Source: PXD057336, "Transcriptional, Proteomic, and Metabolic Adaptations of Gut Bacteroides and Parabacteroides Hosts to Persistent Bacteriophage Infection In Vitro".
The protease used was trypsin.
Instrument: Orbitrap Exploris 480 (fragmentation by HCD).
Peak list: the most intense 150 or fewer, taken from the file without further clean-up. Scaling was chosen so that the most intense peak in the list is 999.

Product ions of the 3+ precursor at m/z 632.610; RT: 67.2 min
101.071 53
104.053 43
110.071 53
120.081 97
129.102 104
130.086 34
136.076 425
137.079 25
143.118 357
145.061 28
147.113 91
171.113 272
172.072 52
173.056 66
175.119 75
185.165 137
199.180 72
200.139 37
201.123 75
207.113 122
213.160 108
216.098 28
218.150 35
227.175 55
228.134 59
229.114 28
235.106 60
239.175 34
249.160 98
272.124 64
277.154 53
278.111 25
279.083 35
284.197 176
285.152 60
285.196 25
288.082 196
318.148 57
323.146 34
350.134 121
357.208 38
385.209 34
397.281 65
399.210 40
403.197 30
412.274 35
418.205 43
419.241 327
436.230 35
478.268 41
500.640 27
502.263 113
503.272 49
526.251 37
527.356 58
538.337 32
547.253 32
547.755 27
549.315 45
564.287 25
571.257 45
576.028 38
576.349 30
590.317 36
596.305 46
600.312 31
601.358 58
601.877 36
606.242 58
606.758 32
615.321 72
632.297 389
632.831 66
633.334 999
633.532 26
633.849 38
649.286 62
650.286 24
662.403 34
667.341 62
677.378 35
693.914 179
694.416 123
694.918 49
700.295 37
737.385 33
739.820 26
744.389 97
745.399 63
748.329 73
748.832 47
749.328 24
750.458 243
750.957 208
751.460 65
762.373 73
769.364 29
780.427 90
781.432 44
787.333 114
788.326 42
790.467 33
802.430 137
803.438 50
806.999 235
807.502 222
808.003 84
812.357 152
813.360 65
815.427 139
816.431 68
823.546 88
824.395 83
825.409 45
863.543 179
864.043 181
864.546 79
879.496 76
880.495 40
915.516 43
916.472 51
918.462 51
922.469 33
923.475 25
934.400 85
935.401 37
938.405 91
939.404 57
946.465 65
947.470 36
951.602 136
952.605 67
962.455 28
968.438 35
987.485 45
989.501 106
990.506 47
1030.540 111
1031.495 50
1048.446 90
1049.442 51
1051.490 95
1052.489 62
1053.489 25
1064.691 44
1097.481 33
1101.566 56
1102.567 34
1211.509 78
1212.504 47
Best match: DGDIGNIYNFSEGDHSR (prob. 99%)
Chemical formula: C79H114N24O31; Calculated mass: 1894.8082 Da; Share of listed intensity explained: 14%; Cleavages seen: 11 of 16; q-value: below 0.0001; Observed mass: 1894.808 Da; Stretches of unproven order: D1-G2, G5-I7, G13-D14, H15-S16
Fragment annotation: 110.071 Imm-H, 120.081 Imm-F, 136.076 Imm-Y, 137.079 Imm-Y iso1, 145.061 a2, 173.056 b2, 175.119 y1, 288.082 b3, 399.210 y3, 571.257 y5, 700.295 y6, 739.820 y13-NH3^2+, 748.329 y13^2+, 748.832 y13^2+ iso1, 749.328 y13^2+ iso2, 787.333 y7, 934.400 y8, 935.401 y8 iso1, 1048.446 y9, 1049.442 y9 iso1, 1211.509 y10, 1212.504 y10 iso1
Likely interfering peptide: AVILLGQHIGAPAKPIVAK, charge 3, m/z 632.73; its peaks: 147.113 y1, 171.113 b2, 218.150 y2, 284.197 b3, 397.281 b4, 527.356 y5, 951.602 y10